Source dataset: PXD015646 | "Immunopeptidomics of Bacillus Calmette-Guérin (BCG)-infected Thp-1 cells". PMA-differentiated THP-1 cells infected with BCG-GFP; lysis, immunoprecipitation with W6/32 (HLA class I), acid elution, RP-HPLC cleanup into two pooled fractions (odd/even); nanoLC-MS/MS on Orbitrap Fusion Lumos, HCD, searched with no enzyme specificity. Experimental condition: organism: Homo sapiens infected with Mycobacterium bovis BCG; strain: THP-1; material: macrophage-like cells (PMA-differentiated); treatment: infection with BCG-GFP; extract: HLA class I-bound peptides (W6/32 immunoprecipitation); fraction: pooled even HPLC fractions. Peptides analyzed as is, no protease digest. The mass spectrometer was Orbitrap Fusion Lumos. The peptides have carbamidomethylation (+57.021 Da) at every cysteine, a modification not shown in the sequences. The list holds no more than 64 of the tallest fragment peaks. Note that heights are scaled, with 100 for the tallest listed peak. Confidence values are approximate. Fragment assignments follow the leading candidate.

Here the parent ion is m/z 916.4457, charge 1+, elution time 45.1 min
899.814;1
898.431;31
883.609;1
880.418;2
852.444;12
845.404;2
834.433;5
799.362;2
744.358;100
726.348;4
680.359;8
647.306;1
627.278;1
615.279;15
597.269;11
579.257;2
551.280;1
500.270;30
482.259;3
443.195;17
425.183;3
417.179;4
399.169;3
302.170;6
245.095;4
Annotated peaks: 302.170 -> y3 +PSV, 500.270 -> y5 +PT, 647.306 -> y6 +M(ox), 744.358 -> y7 +P, 845.404 -> y8 +T, 417.179 -> b4, 615.279 -> b6 +PT, 799.362 -> b8 +PS, 482.259 -> y5-H2O, 680.359 -> y7-CH4SO, 726.348 -> y7-H2O, 399.169 -> b4-H2O, 551.280 -> b6-CH4SO, 597.269 -> b6-H2O, 852.444 -> precursor-CH4SO, 898.431 -> precursor-H2O, 245.095 -> PM(ox) internal, 443.195 -> TPM(ox)P internal, 627.278 -> PM(ox)PTPS internal
Rank 1: ATPM(ox)PTPSV
How sure: 0.99
Calculated mass: 915.4372 Da
Bonds covered: 6 of 8
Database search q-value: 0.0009
Protein match: Protein strawberry notch homolog 1 (SBNO1, A3KN83)
Residues: 34-42
Order not shown by the fragments: P5-T6, P7-S8